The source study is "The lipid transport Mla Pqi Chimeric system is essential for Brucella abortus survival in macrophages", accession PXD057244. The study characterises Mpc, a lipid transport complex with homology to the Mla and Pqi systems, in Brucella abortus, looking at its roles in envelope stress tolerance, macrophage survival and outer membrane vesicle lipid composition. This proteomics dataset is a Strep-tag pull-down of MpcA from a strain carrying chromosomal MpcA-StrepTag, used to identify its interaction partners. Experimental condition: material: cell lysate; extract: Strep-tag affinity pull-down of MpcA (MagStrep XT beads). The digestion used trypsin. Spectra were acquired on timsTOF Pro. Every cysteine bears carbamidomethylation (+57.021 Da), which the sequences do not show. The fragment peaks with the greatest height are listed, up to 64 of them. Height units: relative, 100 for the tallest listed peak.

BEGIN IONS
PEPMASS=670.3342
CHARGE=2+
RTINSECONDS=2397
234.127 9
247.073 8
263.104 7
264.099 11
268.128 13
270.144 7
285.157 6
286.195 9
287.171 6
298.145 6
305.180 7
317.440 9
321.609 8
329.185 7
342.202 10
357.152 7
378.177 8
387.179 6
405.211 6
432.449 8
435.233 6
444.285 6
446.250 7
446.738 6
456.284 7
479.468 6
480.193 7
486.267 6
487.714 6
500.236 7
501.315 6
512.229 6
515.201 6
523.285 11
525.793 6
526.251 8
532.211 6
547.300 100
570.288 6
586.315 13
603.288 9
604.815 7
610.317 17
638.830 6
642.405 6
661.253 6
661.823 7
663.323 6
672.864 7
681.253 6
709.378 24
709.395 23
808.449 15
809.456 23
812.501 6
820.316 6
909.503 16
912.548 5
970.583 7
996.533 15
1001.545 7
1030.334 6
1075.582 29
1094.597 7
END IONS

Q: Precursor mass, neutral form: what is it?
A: 1338.654 Da, obtained as 2 × (m/z − 1.00728).

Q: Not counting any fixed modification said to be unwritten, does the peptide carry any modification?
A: None to report.

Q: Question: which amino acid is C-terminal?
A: Lysine [K].

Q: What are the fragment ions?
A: y3 at 305.180, y5 at 523.285, y6 at 610.317, y7 at 709.395, y8 at 808.449, y9 at 909.503, y10 at 996.533, y11^2 at 547.300, y12^2 at 604.815, b2 at 247.073, b5 at 532.211, y3-H2O at 287.171, y9-H2O^2 at 446.250, y9-NH3^2 at 446.738, y11-H2O at 1075.582, parent-NH3^2 at 661.823, internal-VSAF at 405.211

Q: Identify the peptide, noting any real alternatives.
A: MDPSTVVSAFASK, probability 99%